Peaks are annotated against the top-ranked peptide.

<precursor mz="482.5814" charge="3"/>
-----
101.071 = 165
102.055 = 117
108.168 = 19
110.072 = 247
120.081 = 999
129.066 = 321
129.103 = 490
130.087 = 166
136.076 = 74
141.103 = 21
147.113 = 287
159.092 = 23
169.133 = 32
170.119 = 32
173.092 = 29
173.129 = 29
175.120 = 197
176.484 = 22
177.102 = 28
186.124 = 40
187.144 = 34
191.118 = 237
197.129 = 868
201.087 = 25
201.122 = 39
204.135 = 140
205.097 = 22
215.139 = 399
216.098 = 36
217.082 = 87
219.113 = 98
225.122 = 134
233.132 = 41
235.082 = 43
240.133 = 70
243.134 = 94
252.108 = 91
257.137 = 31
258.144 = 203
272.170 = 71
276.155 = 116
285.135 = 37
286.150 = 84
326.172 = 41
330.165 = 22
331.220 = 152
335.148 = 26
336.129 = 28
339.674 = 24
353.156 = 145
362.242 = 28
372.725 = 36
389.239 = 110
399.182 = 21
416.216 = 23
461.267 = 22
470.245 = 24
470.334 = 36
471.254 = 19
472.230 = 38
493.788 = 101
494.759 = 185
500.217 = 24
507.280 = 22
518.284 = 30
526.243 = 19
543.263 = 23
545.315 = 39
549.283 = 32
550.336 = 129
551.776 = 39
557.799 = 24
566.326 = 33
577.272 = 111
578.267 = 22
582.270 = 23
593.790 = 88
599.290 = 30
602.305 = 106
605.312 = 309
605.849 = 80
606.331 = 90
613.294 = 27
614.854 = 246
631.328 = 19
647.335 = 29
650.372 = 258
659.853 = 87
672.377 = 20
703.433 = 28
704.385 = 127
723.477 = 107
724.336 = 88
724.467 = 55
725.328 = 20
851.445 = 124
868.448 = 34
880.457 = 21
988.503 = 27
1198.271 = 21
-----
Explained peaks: y1 +K 147.11 | y2 +E 276.16 | y3 +L 389.24 | y4 +E 518.28 | y5 +S 605.31 | y6 +V 704.39 | y7 +F 851.45 | y8 +H 988.50 | y8 2+ 494.76 | y9 2+ +N 551.78 | y10 2+ +T 602.31 | b2 +EI 243.13 | y1-H2O 129.10 | y1-NH3 130.09 | y2-H2O 258.14 | y9-NH3 2+ 543.26 | y10-NH3 2+ 593.79 | b2-H2O 225.12 | b3-H2O 326.17 | b5-H2O 577.27 | b6-H2O 724.34 | b6-NH3 725.33 | a1 102.06 | a2 215.14 | internal-TN 216.10 | internal-SE 217.08 | internal-NH 252.11 | internal-HF-CO 257.14 | internal-HF 285.14 | internal-SEL 330.17 | internal-TNH-H2O 335.15 | internal-TNH 353.16 | Imm-H 110.07 | Imm-F 120.08
Assignment: EITNHFVSELEK (confident)
Mods: none
Chemical formula: C64H100N16O22
Calculated mass: 1444.7198 Da
Order taken from the database: E1-I2

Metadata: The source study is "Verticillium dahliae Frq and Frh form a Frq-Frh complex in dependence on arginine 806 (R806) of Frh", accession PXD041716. The sample was obtained from Verticillium dahliae JR2. Sample details: strain: JR2; material: mycelium; medium: simulated xylem medium (liquid); time: 2 days. Protease for the digest: trypsin. Run on Q Exactive HF, fragmented with HCD.